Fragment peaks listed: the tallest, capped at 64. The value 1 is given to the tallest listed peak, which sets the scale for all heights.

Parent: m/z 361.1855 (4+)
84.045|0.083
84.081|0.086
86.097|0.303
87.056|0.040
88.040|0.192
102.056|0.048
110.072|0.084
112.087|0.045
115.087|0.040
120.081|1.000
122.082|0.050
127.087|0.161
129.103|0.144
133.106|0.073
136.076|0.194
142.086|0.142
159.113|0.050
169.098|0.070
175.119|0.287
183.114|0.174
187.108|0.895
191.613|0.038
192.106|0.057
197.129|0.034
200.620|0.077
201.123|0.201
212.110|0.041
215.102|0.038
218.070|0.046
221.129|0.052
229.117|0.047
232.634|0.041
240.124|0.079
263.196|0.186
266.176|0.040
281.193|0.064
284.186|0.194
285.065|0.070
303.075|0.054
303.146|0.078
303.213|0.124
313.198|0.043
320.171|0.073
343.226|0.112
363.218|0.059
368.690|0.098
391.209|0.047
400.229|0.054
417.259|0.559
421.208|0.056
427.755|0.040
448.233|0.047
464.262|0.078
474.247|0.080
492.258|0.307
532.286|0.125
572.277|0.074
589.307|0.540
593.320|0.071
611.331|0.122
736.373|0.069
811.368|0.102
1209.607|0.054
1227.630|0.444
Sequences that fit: {"DVYRATFGDNKR": "99%"}
Elemental formula: C62H96N20O20
Cleavages seen: 7 of 11
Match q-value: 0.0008
From protein: Prolyl endopeptidase-like (PREPL, Q4J6C6)
Protein positions: 229-240
Species: Homo sapiens
Precursor neutral mass: 1440.713 Da
Residues the ladder does not order: D1-V2, Y3-T6
Peak assignments:
84.081,K-NH3 immonium
87.056,N immonium
88.040,a1
112.087,R-NH3 immonium
120.081,F immonium
136.076,Y immonium
175.119,y1
187.108,a2
200.620,y3-NH3++
215.102,b2
303.213,y2
320.171,int YR
368.690,y6++
391.209,int YRA
400.229,y3-NH3
417.259,y3
492.258,int YRAT
532.286,y4
572.277,y5-NH3
589.307,y5
736.373,y6
1209.607,y10-H2O
1227.630,y10

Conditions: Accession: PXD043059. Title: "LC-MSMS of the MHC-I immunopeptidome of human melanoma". The sample was taken from Homo sapiens. Sample details: extract: MHC class I immunoprecipitated peptides. Digestion protocol: none (no protease). Acquisition instrument: orbitrap.